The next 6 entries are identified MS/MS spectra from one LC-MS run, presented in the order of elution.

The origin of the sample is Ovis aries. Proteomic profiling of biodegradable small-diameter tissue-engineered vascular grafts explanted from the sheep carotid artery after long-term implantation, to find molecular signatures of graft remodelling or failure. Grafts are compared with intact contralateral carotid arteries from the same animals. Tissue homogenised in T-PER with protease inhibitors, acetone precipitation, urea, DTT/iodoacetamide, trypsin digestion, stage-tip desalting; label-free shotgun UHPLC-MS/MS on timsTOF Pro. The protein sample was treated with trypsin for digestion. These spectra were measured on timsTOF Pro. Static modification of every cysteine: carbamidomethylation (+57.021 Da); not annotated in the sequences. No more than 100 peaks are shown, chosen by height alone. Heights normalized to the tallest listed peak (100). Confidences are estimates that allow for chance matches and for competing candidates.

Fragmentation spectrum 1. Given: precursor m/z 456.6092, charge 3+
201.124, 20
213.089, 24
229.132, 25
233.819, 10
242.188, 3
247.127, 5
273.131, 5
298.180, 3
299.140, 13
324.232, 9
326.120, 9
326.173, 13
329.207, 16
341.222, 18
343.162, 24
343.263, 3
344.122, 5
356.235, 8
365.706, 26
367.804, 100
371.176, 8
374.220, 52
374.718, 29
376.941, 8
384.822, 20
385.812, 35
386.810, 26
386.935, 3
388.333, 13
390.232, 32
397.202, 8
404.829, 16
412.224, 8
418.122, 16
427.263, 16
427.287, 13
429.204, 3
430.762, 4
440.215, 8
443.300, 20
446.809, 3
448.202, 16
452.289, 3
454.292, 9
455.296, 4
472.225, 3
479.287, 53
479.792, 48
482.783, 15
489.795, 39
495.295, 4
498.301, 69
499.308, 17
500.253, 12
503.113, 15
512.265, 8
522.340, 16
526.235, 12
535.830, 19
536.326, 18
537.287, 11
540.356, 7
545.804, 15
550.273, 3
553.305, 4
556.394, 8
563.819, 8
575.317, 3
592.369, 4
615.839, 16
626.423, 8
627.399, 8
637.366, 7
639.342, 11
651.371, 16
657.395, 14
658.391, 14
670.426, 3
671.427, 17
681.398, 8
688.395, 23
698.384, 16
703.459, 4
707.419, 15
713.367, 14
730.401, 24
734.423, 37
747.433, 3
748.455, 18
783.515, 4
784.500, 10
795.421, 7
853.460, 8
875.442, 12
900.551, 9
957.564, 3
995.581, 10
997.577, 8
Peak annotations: 242.188 b2, 298.180 y3-NH3, 443.300 y4, 489.795 y9-NH3++, 498.301 y9++, 556.394 y5, 563.819 y10++, 670.426 y6, 698.384 b6, 783.515 y7, 795.421 b7-NH3, 995.581 y9
Proposed sequence: LKMPDINIKAPK
ID confidence: fairly high, 90%

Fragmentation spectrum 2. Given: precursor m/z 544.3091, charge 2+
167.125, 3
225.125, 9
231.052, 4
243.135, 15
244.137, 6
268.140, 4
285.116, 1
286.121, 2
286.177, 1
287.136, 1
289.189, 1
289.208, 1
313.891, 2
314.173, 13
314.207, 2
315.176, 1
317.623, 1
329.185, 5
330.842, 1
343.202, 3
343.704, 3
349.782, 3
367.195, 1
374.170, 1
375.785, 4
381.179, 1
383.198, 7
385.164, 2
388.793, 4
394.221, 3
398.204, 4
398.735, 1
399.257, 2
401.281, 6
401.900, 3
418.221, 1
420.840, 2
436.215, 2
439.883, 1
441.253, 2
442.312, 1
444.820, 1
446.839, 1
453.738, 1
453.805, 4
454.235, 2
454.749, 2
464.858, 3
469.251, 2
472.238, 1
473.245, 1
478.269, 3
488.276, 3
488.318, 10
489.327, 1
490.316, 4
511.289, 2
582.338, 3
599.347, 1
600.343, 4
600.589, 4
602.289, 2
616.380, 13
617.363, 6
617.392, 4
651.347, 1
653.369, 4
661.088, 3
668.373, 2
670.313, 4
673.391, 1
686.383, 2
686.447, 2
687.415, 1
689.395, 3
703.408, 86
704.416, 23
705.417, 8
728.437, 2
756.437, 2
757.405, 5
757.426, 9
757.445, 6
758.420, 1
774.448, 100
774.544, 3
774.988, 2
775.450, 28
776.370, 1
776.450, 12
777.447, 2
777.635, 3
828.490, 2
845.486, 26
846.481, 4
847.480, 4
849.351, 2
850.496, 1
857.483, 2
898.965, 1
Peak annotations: 225.125 b2-H2O, 243.135 b2, 286.177 a3, 287.136 ASQ internal, 314.173 b3, 314.207 SLL internal, 315.176 b3 13C, 329.185 QSL internal, 343.202 y6-H2O++, 343.704 y6-H2O++ 13C, 367.195 b4-H2O, 374.170 ASQS internal, 401.281 y3, 454.235 b5-H2O, 472.238 b5, 488.318 y4, 599.347 y5-NH3, 616.380 y5, 670.313 b7-NH3, 686.383 y6-NH3, 703.408 y6, 704.416 y6 13C, 705.417 y6 13C2, 756.437 y7-H2O, 757.426 y7-NH3, 774.448 y7, 775.450 y7 13C, 776.450 y7 13C2, 777.447 y7 13C3, 845.486 y8
Proposed sequence: [+42.0106]-SLAASQSLLR
ID confidence: high, 99%

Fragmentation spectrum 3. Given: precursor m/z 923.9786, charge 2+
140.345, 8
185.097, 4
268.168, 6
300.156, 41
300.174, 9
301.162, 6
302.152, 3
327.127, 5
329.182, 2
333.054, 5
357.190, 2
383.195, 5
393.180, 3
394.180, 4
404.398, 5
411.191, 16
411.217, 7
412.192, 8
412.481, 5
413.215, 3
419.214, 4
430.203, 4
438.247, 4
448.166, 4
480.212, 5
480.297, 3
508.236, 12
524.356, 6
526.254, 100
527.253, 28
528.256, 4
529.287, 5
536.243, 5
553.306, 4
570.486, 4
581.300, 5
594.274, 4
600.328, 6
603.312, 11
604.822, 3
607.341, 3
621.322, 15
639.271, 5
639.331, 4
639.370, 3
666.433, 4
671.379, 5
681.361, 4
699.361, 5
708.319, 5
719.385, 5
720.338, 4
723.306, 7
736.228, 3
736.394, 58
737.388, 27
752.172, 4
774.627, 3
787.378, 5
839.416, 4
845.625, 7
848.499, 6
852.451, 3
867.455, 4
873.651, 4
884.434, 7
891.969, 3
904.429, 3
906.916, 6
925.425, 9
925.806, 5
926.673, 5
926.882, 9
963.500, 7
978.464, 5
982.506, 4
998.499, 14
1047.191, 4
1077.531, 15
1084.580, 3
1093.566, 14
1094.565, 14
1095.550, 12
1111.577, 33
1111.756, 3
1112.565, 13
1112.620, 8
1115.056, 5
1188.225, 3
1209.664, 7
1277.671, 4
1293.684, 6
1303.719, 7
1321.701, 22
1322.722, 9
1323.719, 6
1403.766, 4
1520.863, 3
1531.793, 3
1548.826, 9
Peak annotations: 300.156 y3, 301.162 y3 13C, 411.191 y4-H2O, 412.192 y4-H2O 13C, 508.236 y5-H2O, 526.254 y5, 527.253 y5 13C, 528.256 y5 13C2, 553.306 b5-H2O, 621.322 y6-H2O, 639.331 y6, 681.361 b6-H2O, 699.361 b6, 736.394 y7, 884.434 b8, 963.500 y10, 998.499 b10, 1093.566 b11-H2O, 1094.565 b11-NH3, 1111.577 b11, 1303.719 b13-H2O, 1321.701 b13
Proposed sequence: LLTQDQGQGGIPLPEPSP
ID confidence: fairly high, 90%

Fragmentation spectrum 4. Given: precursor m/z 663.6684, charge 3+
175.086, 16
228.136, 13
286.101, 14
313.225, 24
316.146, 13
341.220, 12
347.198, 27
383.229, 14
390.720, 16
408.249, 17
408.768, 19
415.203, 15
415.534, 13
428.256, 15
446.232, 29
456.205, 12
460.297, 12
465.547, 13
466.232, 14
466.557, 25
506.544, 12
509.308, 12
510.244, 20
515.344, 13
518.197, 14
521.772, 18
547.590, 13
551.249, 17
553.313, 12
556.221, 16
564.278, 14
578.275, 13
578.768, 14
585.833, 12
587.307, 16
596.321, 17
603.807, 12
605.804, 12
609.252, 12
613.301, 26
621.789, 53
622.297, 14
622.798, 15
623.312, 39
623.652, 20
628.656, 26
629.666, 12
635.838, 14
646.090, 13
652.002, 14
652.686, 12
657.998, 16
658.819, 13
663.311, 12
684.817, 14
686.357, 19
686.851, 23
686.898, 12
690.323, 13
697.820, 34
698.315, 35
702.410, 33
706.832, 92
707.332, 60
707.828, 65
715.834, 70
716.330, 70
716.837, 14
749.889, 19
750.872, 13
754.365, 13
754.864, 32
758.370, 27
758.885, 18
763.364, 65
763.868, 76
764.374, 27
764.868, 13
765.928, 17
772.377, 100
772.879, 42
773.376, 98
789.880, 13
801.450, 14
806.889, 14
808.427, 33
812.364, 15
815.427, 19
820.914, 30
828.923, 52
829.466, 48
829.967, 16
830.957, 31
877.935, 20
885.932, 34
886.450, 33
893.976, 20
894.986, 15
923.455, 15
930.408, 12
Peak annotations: 316.146 y3-NH3, 341.220 IIN internal, 428.256 y4-H2O, 564.278 b11++, 621.789 b12++, 657.998 prec-NH3+++, 706.832 b14-H2O++, 707.332 b14-H2O++ 13C, 707.828 b14-H2O++ 13C2, 715.834 b14++, 716.330 b14++ 13C, 716.837 b14++ 13C2, 763.364 b15-H2O++, 763.868 b15-NH3++, 764.374 b15-NH3++ 13C, 764.868 b15-NH3++ 13C2, 772.377 b15++, 772.879 b15++ 13C, 808.427 b8, 828.923 b16++, 885.932 b17++, 923.455 b9
Proposed sequence: DGKLHSGIDFGDTSIINLS
ID confidence: fairly high, 90%

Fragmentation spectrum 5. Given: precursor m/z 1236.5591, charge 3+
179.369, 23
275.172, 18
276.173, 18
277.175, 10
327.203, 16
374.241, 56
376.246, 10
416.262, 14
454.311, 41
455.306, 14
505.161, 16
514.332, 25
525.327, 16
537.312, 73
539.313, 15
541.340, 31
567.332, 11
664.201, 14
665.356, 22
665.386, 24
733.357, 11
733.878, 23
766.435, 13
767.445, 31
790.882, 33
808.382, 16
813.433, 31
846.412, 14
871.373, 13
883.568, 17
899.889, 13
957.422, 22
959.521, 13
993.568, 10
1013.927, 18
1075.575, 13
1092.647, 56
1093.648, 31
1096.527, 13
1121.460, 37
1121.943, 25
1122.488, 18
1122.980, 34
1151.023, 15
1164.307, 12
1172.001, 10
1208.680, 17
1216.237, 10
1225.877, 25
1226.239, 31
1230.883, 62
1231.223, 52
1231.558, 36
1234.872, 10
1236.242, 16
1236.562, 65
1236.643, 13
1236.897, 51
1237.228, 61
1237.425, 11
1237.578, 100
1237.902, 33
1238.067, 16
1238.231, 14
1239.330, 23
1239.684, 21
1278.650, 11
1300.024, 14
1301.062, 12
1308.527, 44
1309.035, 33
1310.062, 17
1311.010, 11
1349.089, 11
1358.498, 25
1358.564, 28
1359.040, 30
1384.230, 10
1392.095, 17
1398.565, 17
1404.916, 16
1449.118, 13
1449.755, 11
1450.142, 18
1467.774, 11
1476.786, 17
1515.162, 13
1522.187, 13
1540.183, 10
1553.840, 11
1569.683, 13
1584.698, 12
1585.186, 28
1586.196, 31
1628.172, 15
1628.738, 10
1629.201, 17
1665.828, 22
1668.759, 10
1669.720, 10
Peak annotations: 275.172 y2, 327.203 NLV internal, 374.241 y3, 454.311 b4, 537.312 y4, 541.340 b5, 665.356 y5, 733.357 y12++, 766.435 b7, 993.568 b9, 1092.647 b10, 1093.648 b10 13C, 1121.460 y20++, 1230.883 prec-NH3+++, 1231.223 prec-NH3+++ 13C, 1231.558 prec-NH3+++ 13C2, 1236.562 prec+++, 1236.897 prec+++ 13C, 1237.228 prec+++ 13C2, 1300.024 y23-NH3++, 1308.527 y23++, 1309.035 y23++ 13C, 1449.755 b13-NH3, 1665.828 b15-NH3
Proposed sequence: LLNLSPQNLVDCVSENDGCGGGYM[+15.9949]TNAFQYVQK
ID confidence: fairly high, 90%

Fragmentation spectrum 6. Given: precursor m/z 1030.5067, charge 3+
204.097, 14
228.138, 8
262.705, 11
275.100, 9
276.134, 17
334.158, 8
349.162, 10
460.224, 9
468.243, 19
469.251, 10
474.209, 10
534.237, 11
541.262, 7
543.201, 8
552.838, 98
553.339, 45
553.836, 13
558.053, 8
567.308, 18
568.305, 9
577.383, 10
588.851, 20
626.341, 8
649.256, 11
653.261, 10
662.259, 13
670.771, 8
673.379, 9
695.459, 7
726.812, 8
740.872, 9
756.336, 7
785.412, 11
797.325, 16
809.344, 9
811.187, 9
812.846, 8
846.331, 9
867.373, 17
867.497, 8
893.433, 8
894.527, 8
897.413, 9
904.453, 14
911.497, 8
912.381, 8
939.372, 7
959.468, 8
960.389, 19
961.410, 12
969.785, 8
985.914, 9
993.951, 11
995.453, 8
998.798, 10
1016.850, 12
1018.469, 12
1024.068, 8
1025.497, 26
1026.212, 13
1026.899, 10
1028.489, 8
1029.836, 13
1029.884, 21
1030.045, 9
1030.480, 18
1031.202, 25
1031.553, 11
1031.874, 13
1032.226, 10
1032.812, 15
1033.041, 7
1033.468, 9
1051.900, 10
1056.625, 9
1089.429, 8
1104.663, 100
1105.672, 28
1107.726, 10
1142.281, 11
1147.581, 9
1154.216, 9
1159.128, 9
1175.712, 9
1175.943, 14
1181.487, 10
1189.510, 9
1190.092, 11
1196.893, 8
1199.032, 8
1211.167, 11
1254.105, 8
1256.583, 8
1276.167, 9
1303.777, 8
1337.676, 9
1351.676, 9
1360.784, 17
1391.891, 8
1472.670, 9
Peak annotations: 276.134 b3, 468.243 y4, 469.251 y4 13C, 552.838 y10++, 553.339 y10++ 13C, 553.836 y10++ 13C2, 567.308 y5, 649.256 b6-NH3, 797.325 b7, 894.527 y8, 960.389 b8, 1089.429 b9, 1104.663 y10, 1105.672 y10 13C, 1175.712 y11, 1303.777 y12, 1360.784 y13
Proposed sequence: GFADQFMYEYSINYGQAPLTLLVGYTK
ID confidence: fairly high, 90%